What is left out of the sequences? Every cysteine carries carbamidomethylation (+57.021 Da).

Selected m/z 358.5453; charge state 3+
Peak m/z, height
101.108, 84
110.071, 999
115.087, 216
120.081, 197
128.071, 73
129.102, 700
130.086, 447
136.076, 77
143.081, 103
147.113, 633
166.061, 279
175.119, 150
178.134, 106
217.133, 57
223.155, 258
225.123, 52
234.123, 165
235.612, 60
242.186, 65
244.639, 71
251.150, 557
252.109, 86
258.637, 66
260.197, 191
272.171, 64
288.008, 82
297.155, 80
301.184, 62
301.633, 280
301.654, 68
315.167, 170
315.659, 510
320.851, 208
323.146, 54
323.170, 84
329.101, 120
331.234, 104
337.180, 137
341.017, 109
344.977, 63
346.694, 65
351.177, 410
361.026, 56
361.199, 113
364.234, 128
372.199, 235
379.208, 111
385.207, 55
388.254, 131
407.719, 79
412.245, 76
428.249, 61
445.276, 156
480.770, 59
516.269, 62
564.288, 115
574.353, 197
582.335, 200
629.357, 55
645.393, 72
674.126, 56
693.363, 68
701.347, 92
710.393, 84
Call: IHLQHNALK (firm)
Modifications: none
Chemical formula: C48H80N16O12
Calculated monoisotopic mass: 1072.6142 Da
Explained intensity: 54%
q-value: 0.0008
Protein: Lumican (lum.S, A0A974DB16)
Observed mass: 1072.614 Da
Cleavage: one end was not made by the enzyme
Marked peaks: {"y1 +K": 147.113, "y2 +L": 260.197, "y3 +A": 331.234, "y4 +N": 445.276, "y5 +H": 582.335, "y6 +Q": 710.393, "y7²⁺ +L": 412.245, "y8²⁺ +H": 480.770, "y8³⁺": 320.851, "b2 +IH": 251.150, "b3 +L": 364.234, "b5 +QH": 629.357, "b6²⁺ +N": 372.199, "b7²⁺ +A": 407.719, "y1-H2O": 129.102, "y1-NH3": 130.086, "y2-H2O": 242.186, "y4-NH3": 428.249, "y6-NH3": 693.363, "a2": 223.155, "HN internal": 252.109, "HNA internal": 323.146, "HLQ internal": 379.208, "HLQH internal": 516.269, "imm. K": 101.108, "imm. H": 110.071}

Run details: The sample analysed here came from Xenopus laevis. Conditions of this sample: material: calvaria bone (frontoparietal); time: stage NF60 (metamorphic tadpole). The digesting enzyme was trypsin. MS/MS on Q Exactive HF-X, fragmentation by HCD.